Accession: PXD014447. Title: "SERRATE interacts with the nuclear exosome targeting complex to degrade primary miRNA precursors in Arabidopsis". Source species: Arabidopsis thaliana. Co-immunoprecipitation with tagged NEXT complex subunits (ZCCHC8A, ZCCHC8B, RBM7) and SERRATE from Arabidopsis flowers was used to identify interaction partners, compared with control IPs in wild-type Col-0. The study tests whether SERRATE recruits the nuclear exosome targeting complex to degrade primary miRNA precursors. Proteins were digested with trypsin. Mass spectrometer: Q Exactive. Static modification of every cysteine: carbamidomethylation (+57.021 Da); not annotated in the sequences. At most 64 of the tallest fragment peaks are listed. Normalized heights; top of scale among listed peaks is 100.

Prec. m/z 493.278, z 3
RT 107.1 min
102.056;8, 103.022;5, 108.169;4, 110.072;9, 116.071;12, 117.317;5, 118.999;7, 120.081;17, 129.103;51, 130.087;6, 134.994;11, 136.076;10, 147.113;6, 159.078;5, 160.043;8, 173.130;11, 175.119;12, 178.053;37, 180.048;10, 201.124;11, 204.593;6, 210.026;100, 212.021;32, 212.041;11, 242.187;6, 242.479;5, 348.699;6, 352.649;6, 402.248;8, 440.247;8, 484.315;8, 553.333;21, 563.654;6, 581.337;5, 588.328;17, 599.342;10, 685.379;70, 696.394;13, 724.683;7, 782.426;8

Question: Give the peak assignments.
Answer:
* 175.119 = y1
* 402.248 = y3
* 588.328 = y4
* 685.379 = y5
* 782.426 = y6
* 440.247 = y7²⁺
* 242.187 = b2
* 484.315 = b4
* 599.342 = b5
* 696.394 = b6
* 348.699 = b6²⁺
* 581.337 = b5-H2O
* 102.056 = Imm-E

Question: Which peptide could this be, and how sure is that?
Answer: LKELDPPPWLNR
Certainty: 99%

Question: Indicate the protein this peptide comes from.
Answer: (thale cress) hypothetical protein (AT9943_LOCUS4842, A0A7G2E388), residues 280 to 291 (other genes whose proteins hold it: 5).

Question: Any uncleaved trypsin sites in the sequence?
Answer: After K2; 1 in total.